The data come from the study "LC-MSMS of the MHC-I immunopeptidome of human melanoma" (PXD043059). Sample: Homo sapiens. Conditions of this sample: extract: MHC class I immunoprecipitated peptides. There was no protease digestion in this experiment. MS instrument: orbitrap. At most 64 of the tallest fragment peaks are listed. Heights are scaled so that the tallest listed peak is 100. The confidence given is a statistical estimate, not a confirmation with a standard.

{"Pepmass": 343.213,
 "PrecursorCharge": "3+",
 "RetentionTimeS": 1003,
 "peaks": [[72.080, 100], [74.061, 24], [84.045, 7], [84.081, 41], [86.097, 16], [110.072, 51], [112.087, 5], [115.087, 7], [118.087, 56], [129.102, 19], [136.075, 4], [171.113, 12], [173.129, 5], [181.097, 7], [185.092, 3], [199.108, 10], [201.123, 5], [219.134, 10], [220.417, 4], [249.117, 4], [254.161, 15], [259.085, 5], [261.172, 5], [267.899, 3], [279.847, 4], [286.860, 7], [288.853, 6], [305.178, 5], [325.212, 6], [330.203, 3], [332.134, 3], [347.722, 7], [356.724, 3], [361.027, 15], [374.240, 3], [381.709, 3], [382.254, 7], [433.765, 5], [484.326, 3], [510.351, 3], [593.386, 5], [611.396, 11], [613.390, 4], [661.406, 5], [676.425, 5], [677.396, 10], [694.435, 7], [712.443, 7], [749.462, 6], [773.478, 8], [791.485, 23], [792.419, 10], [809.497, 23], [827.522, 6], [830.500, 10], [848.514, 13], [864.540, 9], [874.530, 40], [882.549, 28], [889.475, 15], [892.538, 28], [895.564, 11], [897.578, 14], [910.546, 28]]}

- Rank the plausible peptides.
  RPKKTPTTV
P(correct): 0.99

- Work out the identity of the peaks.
  imm V (72.080), imm T (74.061), imm K-NH3 (84.081), imm R-NH3 (112.087), y1 (118.087), y2-H2O (201.123), y2 (219.134), b2 (254.161), b3 (382.254), b4 (510.351), b5-H2O (593.386), b5 (611.396), b7-H2O (791.485), b7 (809.497), a8 (882.549), b8-H2O (892.538), b8 (910.546)

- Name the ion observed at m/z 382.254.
  The annotation at m/z 382.254 is b3, which stands for the first 3 residues (RPK), charge 1+.

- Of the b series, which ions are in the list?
  b2, b3, b4, b5, b7 and b8.

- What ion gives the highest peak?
  Peak m/z 72.080 -> imm V: the immonium ion of valine.

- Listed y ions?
  y1 and y2.